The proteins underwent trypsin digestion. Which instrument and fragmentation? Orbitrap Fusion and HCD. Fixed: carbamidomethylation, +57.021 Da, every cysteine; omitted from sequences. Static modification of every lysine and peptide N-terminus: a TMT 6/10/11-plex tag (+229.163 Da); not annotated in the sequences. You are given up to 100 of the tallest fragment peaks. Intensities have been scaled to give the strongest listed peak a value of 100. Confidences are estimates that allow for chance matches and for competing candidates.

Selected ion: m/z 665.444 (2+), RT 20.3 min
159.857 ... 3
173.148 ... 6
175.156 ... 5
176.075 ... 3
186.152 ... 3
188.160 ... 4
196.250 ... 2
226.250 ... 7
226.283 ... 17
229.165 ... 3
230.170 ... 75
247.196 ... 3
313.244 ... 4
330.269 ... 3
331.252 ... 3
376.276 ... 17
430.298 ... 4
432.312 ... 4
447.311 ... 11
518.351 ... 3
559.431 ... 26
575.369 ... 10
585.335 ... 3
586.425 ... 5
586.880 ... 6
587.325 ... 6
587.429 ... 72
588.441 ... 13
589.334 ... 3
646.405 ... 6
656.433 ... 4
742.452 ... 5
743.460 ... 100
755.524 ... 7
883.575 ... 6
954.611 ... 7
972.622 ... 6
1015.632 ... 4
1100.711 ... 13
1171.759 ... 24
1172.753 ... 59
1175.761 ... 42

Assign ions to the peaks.
* 230.170 = tag ion
* 376.276 = y1
* 447.311 = y2
* 518.351 = y3
* 559.431 = a1
* 575.369 = y4
* 587.429 = b1
* 646.405 = y5
* 656.433 = parent-18^2
* 743.460 = y6
* 755.524 = b3
* 883.575 = b5
* 954.611 = b6

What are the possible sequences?
KPAGAAK
Reliability: 0.99
Alternative assignments: none